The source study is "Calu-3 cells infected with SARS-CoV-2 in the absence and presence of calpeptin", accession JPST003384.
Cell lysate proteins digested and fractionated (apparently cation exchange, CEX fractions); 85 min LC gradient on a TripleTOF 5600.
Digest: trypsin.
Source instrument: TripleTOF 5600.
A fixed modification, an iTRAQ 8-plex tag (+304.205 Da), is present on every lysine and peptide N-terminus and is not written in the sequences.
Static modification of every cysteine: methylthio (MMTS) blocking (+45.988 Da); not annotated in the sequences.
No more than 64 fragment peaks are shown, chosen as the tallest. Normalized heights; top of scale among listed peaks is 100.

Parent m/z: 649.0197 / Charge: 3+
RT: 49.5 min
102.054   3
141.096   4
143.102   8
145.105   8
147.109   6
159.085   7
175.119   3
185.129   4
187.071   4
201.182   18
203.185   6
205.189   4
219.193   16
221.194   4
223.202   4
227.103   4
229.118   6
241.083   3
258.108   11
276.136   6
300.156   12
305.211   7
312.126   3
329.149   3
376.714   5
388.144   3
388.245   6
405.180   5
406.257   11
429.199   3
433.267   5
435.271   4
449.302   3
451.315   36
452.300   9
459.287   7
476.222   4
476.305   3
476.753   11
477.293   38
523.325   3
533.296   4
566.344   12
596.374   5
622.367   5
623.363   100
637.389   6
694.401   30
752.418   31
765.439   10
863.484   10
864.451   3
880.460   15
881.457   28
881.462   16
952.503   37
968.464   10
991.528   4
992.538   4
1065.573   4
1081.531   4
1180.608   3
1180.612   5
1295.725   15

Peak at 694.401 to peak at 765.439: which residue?
The separation is 71.038, consistent with alanine (A) at residue mass 71.037.

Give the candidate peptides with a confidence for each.
TAFQEALDAAGDK
Certainty: 0.99
Next best: none found

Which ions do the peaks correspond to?
102.05 = Imm-E, 185.13 = int(AL), 187.07 = int(DA), 229.12 = int(LD), 258.11 = int(QE), 305.21 = whole tag, 406.26 = b1, 449.30 = a2, 451.32 = y1, 459.29 = b2-H2O, 477.29 = b2, 566.34 = y2, 596.37 = a3, 623.36 = y3, 694.40 = y4, 752.42 = b4, 765.44 = y5, 880.46 = y6, 881.46 = b5, 952.50 = b6, 1065.57 = b7, 1180.61 = b8

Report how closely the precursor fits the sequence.
Theory gives m/z 649.0211; the error is then -2.1 ppm.

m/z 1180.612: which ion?
Ion: b8. m/z: 1180.612. Corresponds to the first 8 residues (TAFQEALD), charge 1+.